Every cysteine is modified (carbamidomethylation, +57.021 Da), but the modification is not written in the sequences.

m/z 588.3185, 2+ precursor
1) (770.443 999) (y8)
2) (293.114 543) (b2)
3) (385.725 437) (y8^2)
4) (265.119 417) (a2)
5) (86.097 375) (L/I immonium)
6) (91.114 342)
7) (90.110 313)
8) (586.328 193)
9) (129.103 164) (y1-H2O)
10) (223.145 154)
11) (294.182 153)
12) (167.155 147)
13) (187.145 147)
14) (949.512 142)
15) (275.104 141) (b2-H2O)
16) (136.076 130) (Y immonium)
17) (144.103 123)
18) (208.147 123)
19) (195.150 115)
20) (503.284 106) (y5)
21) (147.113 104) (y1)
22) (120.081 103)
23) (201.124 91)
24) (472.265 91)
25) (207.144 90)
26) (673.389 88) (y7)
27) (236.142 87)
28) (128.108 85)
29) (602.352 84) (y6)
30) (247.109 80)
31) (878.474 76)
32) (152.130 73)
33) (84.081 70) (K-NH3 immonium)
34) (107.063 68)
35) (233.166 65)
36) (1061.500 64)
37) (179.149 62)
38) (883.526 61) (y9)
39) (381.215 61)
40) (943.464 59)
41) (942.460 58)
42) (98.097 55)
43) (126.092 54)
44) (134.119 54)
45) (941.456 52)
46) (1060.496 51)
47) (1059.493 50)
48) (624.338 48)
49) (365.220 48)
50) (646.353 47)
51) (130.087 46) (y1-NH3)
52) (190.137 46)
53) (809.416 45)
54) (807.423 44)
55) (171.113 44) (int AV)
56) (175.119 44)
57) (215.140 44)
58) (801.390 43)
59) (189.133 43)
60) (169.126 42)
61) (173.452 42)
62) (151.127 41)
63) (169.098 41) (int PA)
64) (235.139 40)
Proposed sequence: EYIPAVGEGIK, 0.99
PTMs: none
Calculated mass: 1174.6234 Da
Intensity explained: 48%
Bonds covered: 6 of 10
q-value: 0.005
Observed mass: 1174.622 Da
Order not shown by the fragments: E1-Y2, G7-I10

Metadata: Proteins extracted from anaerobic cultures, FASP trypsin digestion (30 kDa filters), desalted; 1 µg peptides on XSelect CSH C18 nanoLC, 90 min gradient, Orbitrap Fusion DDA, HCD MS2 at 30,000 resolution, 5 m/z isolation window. Sample details: organism: mouse cecal microbiota; treatment: 100% U-13C glucose labelling; medium: deoxygenated M9 medium with 0.3 g/L sodium thioglycolate; setting: anaerobic incubation. The protease here was trypsin. Fragment spectra were generated by HCD and measured on Orbitrap Fusion Lumos.